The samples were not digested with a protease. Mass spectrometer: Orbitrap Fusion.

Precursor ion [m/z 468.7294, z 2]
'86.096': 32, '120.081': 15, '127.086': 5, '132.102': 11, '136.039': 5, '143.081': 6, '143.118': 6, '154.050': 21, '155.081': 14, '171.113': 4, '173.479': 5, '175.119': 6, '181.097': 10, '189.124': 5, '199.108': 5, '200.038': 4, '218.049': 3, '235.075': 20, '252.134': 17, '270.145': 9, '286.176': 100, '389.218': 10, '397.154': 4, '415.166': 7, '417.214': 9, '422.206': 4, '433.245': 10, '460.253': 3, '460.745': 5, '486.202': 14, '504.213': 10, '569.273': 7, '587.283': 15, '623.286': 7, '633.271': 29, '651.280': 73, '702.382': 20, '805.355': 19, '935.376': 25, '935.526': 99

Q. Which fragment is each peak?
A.
ion	m/z
y1	132.102
y2	189.124
y3	286.176
y4	433.245
y7	702.382
b2	235.075
b5	504.213
b6	651.280
b8	805.355
y2-H2O	171.113
b4-H2O	415.166
b5-H2O	486.202
b6-CH4SO	587.283
b6-H2O	633.271
a6	623.286
internal-PG-CO	127.086
internal-PG	155.081
internal-PT-H2O	181.097
internal-PT	199.108
internal-PTA-H2O	252.134
internal-PTA	270.145
internal-PTAF	417.214
L/I immonium	86.096
F immonium	120.081

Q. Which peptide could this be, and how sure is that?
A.
1) SM[Oxidation]PTAFPGL (99%)